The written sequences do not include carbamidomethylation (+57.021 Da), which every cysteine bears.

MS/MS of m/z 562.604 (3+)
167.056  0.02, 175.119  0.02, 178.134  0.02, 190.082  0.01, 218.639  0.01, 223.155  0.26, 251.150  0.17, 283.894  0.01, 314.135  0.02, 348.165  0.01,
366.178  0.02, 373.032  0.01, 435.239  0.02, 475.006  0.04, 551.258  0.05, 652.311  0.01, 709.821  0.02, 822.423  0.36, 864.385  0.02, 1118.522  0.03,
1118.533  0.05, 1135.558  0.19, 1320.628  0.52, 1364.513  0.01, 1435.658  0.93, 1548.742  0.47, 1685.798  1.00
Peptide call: HIDGQPTDSGSRPYR
Estimated probability: 99%
Next best: n/a
Mods: none
Chemical formula: C70H108N24O25
Monoisotopic mass: 1684.7917 Da
Protein match: Protein transport protein sec16 (LOC113494061, A0A7E5VI51)
Position in protein: 656-670
Taxon: Trichoplusia ni
Precursor neutral mass: 1684.790 Da
Residues the ladder does not order: G4-Q5, P6-D8, S9-R12, P13-Y14
What each peak is: 175.12 (y1); 223.16 (a2); 251.15 (b2); 314.14 (int. PTD); 348.17 (b3-H2O); 366.18 (b3); 435.24 (y3); 551.26 (b5); 652.31 (y12-NH3^2+); 709.82 (y13-NH3^2+); 822.42 (y7); 864.39 (b8); 1118.52 (y10-NH3); 1135.56 (y10); 1320.63 (y12); 1435.66 (y13); 1548.74 (y14); 1685.80 (p)

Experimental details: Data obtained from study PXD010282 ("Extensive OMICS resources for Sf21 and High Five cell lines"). The study covers Spodoptera frugiperda and Trichoplusia ni. Recorded for this sample: strain: High Five; material: cells; extract: tryptic peptides, high pH reversed-phase prefractionated; method: MaxQuant Andromeda peak list, HCD FTMS. Digestion of the proteins employed trypsin. Fragment m/z values are singly charged equivalents where a charge could be assigned, and as recorded otherwise.